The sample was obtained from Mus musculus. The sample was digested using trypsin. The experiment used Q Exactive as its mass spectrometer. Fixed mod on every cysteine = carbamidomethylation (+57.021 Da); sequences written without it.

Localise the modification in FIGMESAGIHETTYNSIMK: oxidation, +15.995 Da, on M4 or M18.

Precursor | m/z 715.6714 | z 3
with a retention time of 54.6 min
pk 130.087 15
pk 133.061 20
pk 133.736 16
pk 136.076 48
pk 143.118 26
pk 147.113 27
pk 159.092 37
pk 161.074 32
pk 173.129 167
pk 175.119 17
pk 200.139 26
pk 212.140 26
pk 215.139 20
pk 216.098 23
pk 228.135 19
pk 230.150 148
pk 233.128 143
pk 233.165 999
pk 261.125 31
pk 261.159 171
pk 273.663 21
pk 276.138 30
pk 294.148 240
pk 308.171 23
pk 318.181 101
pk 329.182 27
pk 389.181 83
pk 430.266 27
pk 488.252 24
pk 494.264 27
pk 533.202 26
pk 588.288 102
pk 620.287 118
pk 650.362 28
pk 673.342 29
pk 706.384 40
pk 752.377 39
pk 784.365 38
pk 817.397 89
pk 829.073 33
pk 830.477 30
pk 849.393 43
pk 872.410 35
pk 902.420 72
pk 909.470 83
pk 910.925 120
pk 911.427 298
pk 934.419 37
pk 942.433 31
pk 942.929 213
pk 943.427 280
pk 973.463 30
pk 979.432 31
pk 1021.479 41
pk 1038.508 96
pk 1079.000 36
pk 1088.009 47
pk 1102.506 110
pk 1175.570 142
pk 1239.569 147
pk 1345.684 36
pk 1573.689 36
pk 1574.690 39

Modification at M18 explains y2+ at 294.148, y10++ at 620.287 and y10+ at 1239.569; modification at M4 does not. Assigned site M18: FIGMESAGIHETTYNSIM[Oxidation]K.

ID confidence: 99%
Labelled peaks: 147.113 [y1+ +K] | 294.148 [y2+ +M[Oxidation]] | 494.264 [y4+ +SI] | 872.410 [y7+ +TYN] | 973.463 [y8+ +T] | 1102.506 [y9+ +E] | 1239.569 [y10+ +H] | 620.287 [y10++] | 784.365 [y14++] | 942.929 [y17++ +GME] | 261.159 [b2+ +FI] | 318.181 [b3+ +G] | 130.087 [y1-NH3+] | 230.150 [y2-CH4SO+] | 276.138 [y2-H2O+] | 430.266 [y4-CH4SO+] | 909.470 [y8-CH4SO+] | 1038.508 [y9-CH4SO+] | 1175.570 [y10-CH4SO+] | 588.288 [y10-CH4SO++] | 752.377 [y14-CH4SO++] | 910.925 [y17-CH4SO++] | 934.419 [y17-NH3++] | 233.165 [a2+] | 216.098 [int. SAG] | 261.125 [int. IM[Oxidation]] | 308.171 [int. GIH] | 329.182 [int. SAGI] | 136.076 [imm(Y)] | 943.427 [y17++ iso1]